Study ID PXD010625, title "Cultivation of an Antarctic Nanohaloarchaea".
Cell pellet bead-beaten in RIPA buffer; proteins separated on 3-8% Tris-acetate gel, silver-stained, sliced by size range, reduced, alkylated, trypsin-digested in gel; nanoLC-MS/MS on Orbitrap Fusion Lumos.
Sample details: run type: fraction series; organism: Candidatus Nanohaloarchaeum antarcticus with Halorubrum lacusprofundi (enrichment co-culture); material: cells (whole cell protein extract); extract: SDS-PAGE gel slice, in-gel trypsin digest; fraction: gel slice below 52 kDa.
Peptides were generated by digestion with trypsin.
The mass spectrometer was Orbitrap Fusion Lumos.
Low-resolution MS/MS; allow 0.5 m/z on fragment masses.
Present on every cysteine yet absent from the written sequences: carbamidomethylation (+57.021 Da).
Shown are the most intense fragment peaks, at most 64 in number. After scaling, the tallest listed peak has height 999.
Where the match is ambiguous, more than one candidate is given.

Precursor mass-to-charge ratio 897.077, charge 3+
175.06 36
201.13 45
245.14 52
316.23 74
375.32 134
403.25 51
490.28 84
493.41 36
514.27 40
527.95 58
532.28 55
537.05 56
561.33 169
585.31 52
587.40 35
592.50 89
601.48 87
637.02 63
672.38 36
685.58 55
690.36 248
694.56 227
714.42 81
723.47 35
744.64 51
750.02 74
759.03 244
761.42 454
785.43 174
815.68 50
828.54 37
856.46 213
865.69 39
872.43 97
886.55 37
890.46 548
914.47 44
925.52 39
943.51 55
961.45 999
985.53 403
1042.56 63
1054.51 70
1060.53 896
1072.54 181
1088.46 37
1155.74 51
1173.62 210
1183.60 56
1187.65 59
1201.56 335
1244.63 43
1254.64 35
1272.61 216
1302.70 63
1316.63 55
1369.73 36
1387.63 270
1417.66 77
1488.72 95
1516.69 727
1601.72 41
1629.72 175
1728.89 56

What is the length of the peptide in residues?
A total of 25 residues.

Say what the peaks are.
175.06,y1
201.13,b2
316.23,b3
375.32,y3
490.28,y4
493.41,b9 2+
561.33,y5
585.31,b5
587.40,y11 2+
592.50,b11-H2O 2+
601.48,b11 2+
637.02,b12 2+
672.38,y6-H2O
690.36,y6
694.56,b13 2+
714.42,b6
750.02,b14-H2O 2+
759.03,b14 2+
761.42,y7
785.43,b7
815.68,b15 2+
828.54,a8
856.46,b8
872.43,y8-H2O
890.46,y8
943.51,y9-H2O
961.45,y9
985.53,b9
1042.56,y10-H2O
1054.51,b10-H2O
1060.53,y10
1072.54,b10
1173.62,y11
1183.60,b11-H2O
1187.65,y22 2+
1201.56,b11
1254.64,b12-H2O
1272.61,b12
1302.70,y12
1387.63,b13
1417.66,y13
1488.72,y14
1516.69,b14
1629.72,b15
1728.89,b16

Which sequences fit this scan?
AEDIREAAESEADEIVAEAEADAER - almost certain

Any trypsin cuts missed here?
1 altogether: after R5.

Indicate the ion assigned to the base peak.
The peak at m/z 961.45 is assigned to y9, which represents the last 9 residues (AEAEADAER), charge 1+.

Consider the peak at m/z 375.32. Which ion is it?
Peak m/z 375.32 -> y3: the last 3 residues (AER), charge 1+.